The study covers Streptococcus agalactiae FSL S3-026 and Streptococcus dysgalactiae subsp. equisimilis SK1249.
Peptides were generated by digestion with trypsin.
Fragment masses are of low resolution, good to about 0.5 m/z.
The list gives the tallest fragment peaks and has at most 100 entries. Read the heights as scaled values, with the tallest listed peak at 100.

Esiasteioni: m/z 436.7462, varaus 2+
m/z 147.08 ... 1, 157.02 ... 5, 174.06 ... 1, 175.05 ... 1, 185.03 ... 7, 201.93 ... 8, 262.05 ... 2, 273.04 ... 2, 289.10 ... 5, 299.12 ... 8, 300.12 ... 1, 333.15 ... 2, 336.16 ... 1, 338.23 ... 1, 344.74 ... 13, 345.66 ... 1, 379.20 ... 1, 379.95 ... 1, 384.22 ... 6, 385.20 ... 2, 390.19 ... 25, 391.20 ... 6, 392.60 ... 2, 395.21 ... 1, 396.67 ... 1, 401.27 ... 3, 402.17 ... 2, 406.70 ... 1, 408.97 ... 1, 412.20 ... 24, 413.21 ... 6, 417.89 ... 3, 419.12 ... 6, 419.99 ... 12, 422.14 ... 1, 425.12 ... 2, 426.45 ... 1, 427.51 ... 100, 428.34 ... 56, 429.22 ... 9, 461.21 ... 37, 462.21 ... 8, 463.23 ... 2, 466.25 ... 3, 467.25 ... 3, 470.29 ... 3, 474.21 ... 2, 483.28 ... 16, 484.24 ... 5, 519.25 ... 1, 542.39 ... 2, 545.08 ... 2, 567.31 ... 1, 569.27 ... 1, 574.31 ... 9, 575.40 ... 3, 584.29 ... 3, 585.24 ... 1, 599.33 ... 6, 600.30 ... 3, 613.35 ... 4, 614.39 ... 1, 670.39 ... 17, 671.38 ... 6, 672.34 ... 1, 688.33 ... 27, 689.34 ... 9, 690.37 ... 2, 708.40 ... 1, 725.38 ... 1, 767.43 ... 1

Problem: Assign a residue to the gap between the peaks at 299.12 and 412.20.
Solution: Between the peaks lies a gap of 113.08, matching leucine or isoleucine (L/I), for which the residue mass is 113.08.

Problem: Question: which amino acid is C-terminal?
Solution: Residue: arginine (R).

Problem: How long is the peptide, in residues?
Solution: 8 residues in total.

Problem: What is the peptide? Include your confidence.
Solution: ALNLATNR
Chance of being right: 90%

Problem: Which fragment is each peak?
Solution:
289.10 → y(2)
390.19 → y(3)
461.21 → y(4)
574.31 → y(5)
688.33 → y(6)
344.74 → y(6)(2+)
401.27 → y(7)(2+)
185.03 → b(2)
299.12 → b(3)
412.20 → b(4)
483.28 → b(5)
584.29 → b(6)
466.25 → b(5)-NH3
384.22 → a(4)
670.39 → a(7) or y(6)-H2O
427.51 → p-H2O(2+)
391.20 → y(3) M+1
413.21 → b(4) M+1
462.21 → y(4) M+1
484.24 → b(5) M+1
575.40 → y(5) M+1
585.24 → b(6) M+1
689.34 → y(6) M+1

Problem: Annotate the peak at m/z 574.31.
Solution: Peak m/z 574.31 -> y(5): the last 5 residues (LATNR), charge 1+.

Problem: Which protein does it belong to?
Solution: Oligopeptide ABC transporter, periplasmic oligopeptide-binding protein OppA (TC 3.A.1.5.1) (oppA, A0AB38VKJ5, Streptococcus agalactiae), residues 321 to 328 (other genes whose proteins hold it: 3).